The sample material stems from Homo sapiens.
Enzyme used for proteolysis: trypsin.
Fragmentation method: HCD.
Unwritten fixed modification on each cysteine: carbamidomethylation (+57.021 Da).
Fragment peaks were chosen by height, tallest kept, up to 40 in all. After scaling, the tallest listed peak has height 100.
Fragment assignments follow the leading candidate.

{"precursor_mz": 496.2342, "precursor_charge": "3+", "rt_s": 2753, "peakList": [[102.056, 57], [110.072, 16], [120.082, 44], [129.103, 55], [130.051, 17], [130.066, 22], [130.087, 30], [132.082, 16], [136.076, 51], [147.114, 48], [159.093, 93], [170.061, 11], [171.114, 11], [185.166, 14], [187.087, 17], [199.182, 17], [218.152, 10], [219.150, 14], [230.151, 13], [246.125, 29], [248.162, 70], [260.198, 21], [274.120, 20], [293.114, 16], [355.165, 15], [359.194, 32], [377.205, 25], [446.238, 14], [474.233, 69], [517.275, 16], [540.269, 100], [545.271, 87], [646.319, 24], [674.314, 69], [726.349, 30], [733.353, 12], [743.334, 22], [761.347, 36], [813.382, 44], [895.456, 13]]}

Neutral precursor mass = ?
1485.681 Da, calculated as (m/z − 1.00728) × 3.

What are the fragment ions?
[(147.11, "y1+"), (248.16, "y2+"), (377.21, "y3+"), (540.27, "y4+"), (726.35, "y5+"), (813.38, "y6+"), (474.23, "b4+"), (545.27, "b5+"), (674.31, "b6+"), (761.35, "b7+"), (129.10, "y1-H2O+"), (130.09, "y1-NH3+"), (230.15, "y2-H2O+"), (359.19, "y3-H2O+"), (355.17, "y5-NH3++"), (743.33, "b7-H2O+"), (446.24, "a4+"), (517.28, "a5+"), (646.32, "a6+"), (733.35, "a7+"), (246.13, "internal SW-CO"), (274.12, "internal SW"), (293.11, "internal YQ[+0.9840]"), (102.06, "immonium E"), (136.08, "immonium Y"), (159.09, "immonium W")]

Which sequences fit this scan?
SRTEAESWYQ[+0.9840]TK, 0.99